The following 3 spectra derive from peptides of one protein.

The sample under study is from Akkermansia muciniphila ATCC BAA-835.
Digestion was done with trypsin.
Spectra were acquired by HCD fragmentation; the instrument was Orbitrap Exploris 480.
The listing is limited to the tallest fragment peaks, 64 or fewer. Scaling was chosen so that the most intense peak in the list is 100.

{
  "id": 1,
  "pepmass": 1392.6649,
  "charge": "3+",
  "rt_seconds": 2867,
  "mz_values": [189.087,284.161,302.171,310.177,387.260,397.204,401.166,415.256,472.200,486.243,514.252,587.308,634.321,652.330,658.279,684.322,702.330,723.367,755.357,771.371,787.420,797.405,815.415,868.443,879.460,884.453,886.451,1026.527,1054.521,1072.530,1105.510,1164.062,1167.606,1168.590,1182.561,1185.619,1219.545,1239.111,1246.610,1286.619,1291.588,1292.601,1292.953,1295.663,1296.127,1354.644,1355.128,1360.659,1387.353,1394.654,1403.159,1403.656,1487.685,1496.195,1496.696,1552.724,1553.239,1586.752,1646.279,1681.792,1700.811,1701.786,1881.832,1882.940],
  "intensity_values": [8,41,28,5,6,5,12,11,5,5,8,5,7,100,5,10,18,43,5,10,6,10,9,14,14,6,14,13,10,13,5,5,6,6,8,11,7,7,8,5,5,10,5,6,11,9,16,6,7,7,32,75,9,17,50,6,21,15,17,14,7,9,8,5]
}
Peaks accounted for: 310.177 y2 +YK | 397.204 y3 +S | 652.330 y6 +PGT | 723.367 y7 +A | 879.460 y9 +GV | 1026.527 y10 +F | 1246.610 y12 +GY | 1360.659 y13 +N | 1586.752 y15 +PE | 1700.811 y16 +N | 1164.062 y22^2 | 1403.159 y26^2 | 1496.195 y27^2 +W | 1552.724 y28^2 +I | 189.087 b2 +TS | 302.171 b3 +I | 415.256 b4 +I | 587.308 b6 +GD | 702.330 b7 +D | 815.415 b8 +I | 886.451 b9 +A | 1072.530 b10 +W | 1185.619 b11 +I | 634.321 y6-H2O | 1394.654 y26-NH3^2 | 1487.685 y27-NH3^2 | 284.161 b3-H2O | 684.322 b7-H2O | 797.405 b8-H2O | 868.443 b9-H2O | 1054.521 b10-H2O | 1167.606 b11-H2O | 1286.619 b23-H2O^2 | 387.260 a4 | 787.420 a8 | 401.166 internal IGDD | 1403.656 y26^2 M+1 | 1496.696 y27^2 M+1
Candidate sequences:
#1 TSIIGDDIAWIWPHEDGTFHAINPENGYFGVAPGTSYK, probability 0.99

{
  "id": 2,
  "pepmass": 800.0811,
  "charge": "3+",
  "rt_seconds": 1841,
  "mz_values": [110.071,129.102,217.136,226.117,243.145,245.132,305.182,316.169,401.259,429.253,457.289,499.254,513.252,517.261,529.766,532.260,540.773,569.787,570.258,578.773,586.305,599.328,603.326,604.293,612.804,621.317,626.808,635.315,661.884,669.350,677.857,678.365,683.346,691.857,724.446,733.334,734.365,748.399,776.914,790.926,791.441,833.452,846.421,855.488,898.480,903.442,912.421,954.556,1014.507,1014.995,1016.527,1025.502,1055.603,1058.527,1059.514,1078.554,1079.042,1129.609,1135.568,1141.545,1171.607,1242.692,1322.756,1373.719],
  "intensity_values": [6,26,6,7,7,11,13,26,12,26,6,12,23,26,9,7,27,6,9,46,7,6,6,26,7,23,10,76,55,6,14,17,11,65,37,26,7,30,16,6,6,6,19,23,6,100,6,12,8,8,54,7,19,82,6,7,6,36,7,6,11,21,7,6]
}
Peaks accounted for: 305.182 y3 +GTK | 517.261 y5 +PD | 604.293 y6 +S | 733.334 y7 +E | 846.421 y8 +I | 903.442 y9 +G | 1016.527 y10 +L | 1129.609 y11 +L | 1242.692 y12 +L | 1014.507 y18^2 | 1078.554 y19^2 +K | 1135.568 y20^2 +N | 243.145 b2 +KN | 1025.502 b8 | 513.252 b8^2 | 578.773 b9^2 +M | 635.315 b10^2 +L | 691.857 b11^2 +L | 748.399 b12^2 +L | 776.914 b13^2 +G | 833.452 b14^2 +I | 129.102 y1-H2O | 499.254 y5-H2O | 678.365 y13-H2O^2 | 226.117 b2-NH3 | 570.258 b9-NH3^2 | 626.808 b10-NH3^2 | 683.346 b11-NH3^2 | 217.136 internal ML-CO | 245.132 internal ML | 110.071 H immonium
Candidate sequences:
#1 KNKWMAEHMLLLGIESPDGTK, probability 0.99
Probable co-eluting peptide: EFPGLTVMPVAPGKR [z=2] - 457.289 y4 | 724.446 y7 | 855.488 y8 | 954.556 y9 | 1055.603 y10 | 1322.756 y13

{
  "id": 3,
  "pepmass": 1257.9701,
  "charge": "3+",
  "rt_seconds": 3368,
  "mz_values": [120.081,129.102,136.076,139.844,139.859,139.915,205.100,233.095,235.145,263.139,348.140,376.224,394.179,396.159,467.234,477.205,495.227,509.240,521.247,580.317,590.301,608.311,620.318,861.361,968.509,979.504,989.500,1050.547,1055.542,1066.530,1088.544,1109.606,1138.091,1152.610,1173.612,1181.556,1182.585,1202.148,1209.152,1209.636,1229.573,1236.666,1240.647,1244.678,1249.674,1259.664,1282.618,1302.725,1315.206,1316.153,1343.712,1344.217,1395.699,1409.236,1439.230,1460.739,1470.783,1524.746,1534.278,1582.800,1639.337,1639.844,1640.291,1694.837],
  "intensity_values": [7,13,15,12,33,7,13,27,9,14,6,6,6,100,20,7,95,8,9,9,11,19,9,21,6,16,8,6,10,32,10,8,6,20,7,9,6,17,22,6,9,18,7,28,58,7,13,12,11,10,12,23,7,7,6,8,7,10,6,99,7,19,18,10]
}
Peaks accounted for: 521.247 y4 | 620.318 y5 +V | 979.504 y8 +PYV | 1066.530 y9 +S | 1181.556 y10 +D | 1282.618 y11 +T | 1395.699 y12 +I | 1524.746 y13 +E | 1694.837 y15 +GI | 968.509 y17^2 +KI | 1152.610 y21^2 | 1315.206 y24^2 +PLD | 1343.712 y25^2 +G | 1409.236 y26^2 +M | 1460.739 y27^2 +C | 1534.278 y28^2 +F | 1582.800 y29^2 +P | 1639.337 y30^2 +I | 233.095 b2 +TM | 396.159 b3 +Y | 495.227 b4 +V | 608.311 b5 +I | 590.301 b5-H2O | 205.100 a2 | 467.234 a4 | 580.317 a5 | 235.145 internal YV-CO | 263.139 internal YV | 348.140 internal PFC | 376.224 internal YVI | 394.179 internal MYV | 120.081 F immonium | 136.076 Y immonium | 1344.217 y25^2 M+1 | 1639.844 y30^2 M+1
Candidate sequences:
#1 TMYVIPFCMGPLDSPLAKIGIEITDSPYVVTNMR, probability 0.99

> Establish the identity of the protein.
Phosphoenolpyruvate carboxykinase [GTP] (pckG, B2URF0).

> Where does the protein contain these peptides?
TMYVIPFCMGPLDSPLAKIGIEITDSPYVVTNMR (113-146), KNKWMAEHMLLLGIESPDGTK (243-263), TSIIGDDIAWIWPHEDGTFHAINPENGYFGVAPGTSYK (295-332).

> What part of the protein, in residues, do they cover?
Coverage 15% (93/608 residues).